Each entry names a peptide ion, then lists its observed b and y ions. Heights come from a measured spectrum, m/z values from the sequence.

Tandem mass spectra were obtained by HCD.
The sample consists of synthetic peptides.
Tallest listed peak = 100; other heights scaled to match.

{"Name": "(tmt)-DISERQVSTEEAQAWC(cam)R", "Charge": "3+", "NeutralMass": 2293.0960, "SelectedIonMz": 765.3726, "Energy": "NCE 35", "MZ": [175.119,335.150,345.197,415.732,458.281,479.761,521.229,529.296,545.313,592.266,623.335,674.356,687.857,720.325,752.378,787.897,791.362,810.881,851.926,887.444,920.404,975.460,980.484,1049.447,1150.495,1237.527,1336.595,1464.654], "i": [100,16,77,29,29,10,13,10,23,19,10,35,42,10,61,35,45,19,81,42,29,58,6,19,16,29,10,10], "annotation": ["y1","y2","b1","b5(2+)","b2","b6(2+)","y3","b7(2+)","b3","y4","b9(2+)","b4","b10(2+)","y5","b11(2+)","b12(2+)","y6","y13(2+)","b13(2+)","b14(2+)","y7","y16(2+)","b15(2+)","y8","y9","y10","y11","y12"]}

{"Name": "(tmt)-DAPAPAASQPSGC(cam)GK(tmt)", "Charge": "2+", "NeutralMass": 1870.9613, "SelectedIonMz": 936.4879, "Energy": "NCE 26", "MZ": [345.197,376.276,416.234,433.297,513.287,584.324,644.829,650.349,728.874,737.381,752.414,764.393,823.451,834.434,910.483,962.493,1038.542,1049.525,1120.562,1222.627,1288.652,1359.689,1439.679,1456.742,1496.700,1527.779], "i": [61,7,84,11,8,77,22,9,38,5,21,20,27,100,15,14,56,27,22,6,76,6,7,63,6,37], "annotation": ["b1","y1","b2","y2","b3","b4","y11(2+)","y4","y13(2+)","y5","b6","y14(2+)","b7","y6","b8","y7","b9","y8","y9","b11","y11","y12","b13","y13","b14","y14"]}

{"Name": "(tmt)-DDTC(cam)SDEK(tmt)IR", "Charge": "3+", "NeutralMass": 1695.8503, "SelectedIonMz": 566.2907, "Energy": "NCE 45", "MZ": [175.119,288.203,323.234,345.197,387.755,445.269,460.224,488.785,561.272,568.800,619.324,676.838,705.335,721.302,761.877,923.361,1052.404], "i": [100,11,14,22,38,4,70,5,31,10,14,7,8,12,9,24,8], "annotation": ["y1","y2","y3(2+)","b1","y4(2+)","y5(2+)","b2","y6(2+)","b3","y7(2+)","y8(2+)","y9(2+)","b8(2+)","b4","b9(2+)","b6","b7"]}

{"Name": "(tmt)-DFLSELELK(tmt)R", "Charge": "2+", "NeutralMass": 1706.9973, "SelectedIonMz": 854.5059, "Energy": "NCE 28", "MZ": [175.119,345.197,444.297,492.266,508.819,532.377,552.335,605.350,608.877,645.461,682.411,692.382,767.450,774.503,821.424,887.588,934.508,1016.630,1063.551,1103.662,1176.635,1216.746,1363.815,1533.893], "i": [42,46,8,29,2,6,3,28,4,32,100,14,23,10,26,26,13,12,27,39,10,23,37,30], "annotation": ["y1","b1","y5(2+)","b2","y6(2+)","y2","y7(2+)","b3","y8(2+)","y3","y9(2+)","b4","b9(2+)","y4","b5","y5","b6","y6","b7","y7","b8","y8","y9","b9"]}

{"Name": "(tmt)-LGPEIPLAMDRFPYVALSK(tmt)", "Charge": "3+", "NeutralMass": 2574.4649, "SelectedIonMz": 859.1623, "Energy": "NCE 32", "MZ": [343.254,376.276,400.276,463.308,497.328,503.810,576.392,626.371,647.429,655.395,711.902,712.909,739.455,746.497,778.429,785.437,813.947,833.963,870.489,909.561,915.495,919.016,949.592,965.029,975.558,1000.547,1006.613,1020.629,1040.079,1057.089,1088.605,1100.605,1117.116,1153.682,1266.697,1309.783,1837.024], "i": [75,21,42,29,2,5,17,42,31,100,41,11,55,12,4,17,5,2,2,6,5,59,8,7,27,8,34,9,3,8,28,5,66,14,19,3,3], "annotation": ["b1","y1","b2","y2","b3","y7(2+)","y3","b4","y4","y9(2+)","b11(2+)","y10(2+)","b5","y5","y11(2+)","b12(2+)","y12(2+)","b13(2+)","y13(2+)","y6","b14(2+)","y14(2+)","b7","b15(2+)","y15(2+)","b16(2+)","y7","b8","y16(2+)","b17(2+)","y17(2+)","b18(2+)","y18(2+)","y8","b10","y9","y14"]}

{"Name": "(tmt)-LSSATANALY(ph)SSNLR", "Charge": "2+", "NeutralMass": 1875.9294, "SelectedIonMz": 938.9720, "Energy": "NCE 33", "MZ": [175.119,288.203,343.254,402.246,430.286,517.318,576.310,588.355,689.403,760.440,819.340,874.483,932.424,945.520,1003.461,1058.604,1117.504,1188.541,1289.589,1301.634,1360.626,1388.666,1447.658,1534.690,1589.741,1702.825], "i": [62,22,100,9,48,38,23,47,40,28,17,39,19,38,24,26,24,20,22,10,15,3,16,35,7,14], "annotation": ["y1","y2","b1","y3","b2","b3","y5","b4","b5","b6","y6","b7","y7","b8","y8","b9","y9","y10","y11","b10","y12","b11","y13","y14","b13","b14"]}

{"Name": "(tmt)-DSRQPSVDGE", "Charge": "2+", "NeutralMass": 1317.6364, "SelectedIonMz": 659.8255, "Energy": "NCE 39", "MZ": [148.060,205.082,320.109,345.197,407.224,432.229,450.740,500.275,506.209,557.788,586.299,588.330,603.262,716.389,887.422,900.474,974.454], "i": [8,9,5,28,3,3,18,8,1,100,6,10,10,2,1,2,26], "annotation": ["y1","y2","y3","b1","b5(2+)","b2","b6(2+)","b7(2+)","y5","b8(2+)","b9(2+)","b3","y6","b4","y8","b6","y9"]}

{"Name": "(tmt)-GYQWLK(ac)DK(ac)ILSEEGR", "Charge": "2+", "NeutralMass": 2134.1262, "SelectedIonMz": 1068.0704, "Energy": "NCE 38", "MZ": [175.119,232.140,287.192,361.183,450.255,490.226,577.258,578.314,666.861,690.342,764.393,803.426,877.477,973.531,1047.583,1088.558,1162.609,1258.664,1332.715,1371.748,1445.799,1557.827], "i": [39,93,71,53,73,13,31,100,3,23,43,12,29,68,18,15,33,16,10,11,3,5], "annotation": ["y1","y2","b1","y3","b2","y4","y5","b3","b8(2+)","y6","b4","y7","b5","y8","b6","y9","b7","y10","b8","y11","b9","y12"]}

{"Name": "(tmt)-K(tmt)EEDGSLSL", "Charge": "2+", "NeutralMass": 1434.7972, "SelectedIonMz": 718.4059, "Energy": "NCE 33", "MZ": [132.102,219.134,332.218,480.774,509.284,552.800,587.428,609.343,652.859,716.471,960.540,1017.562,1104.594,1217.678], "i": [3,16,3,100,9,70,3,90,78,2,3,2,6,3], "annotation": ["y1","y2","y3","b4(2+)","b5(2+)","b6(2+)","b1","b7(2+)","b8(2+)","b2","b4","b5","b6","b7"]}

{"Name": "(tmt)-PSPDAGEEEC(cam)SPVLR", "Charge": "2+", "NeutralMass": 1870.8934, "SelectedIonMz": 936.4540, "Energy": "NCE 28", "MZ": [175.119,414.255,484.324,571.356,626.335,697.372,729.830,731.387,754.393,860.429,883.436,989.472,1012.478,1141.521,1175.536,1246.573,1301.552,1388.584,1458.653,1697.789], "i": [31,45,9,6,100,12,4,18,5,17,14,12,10,10,7,47,4,7,15,5], "annotation": ["y1","b2","y4","y5","b4","b5","y13(2+)","y6","b6","y7","b7","y8","b8","b9","y10","y11","b10","b11","y13","b14"]}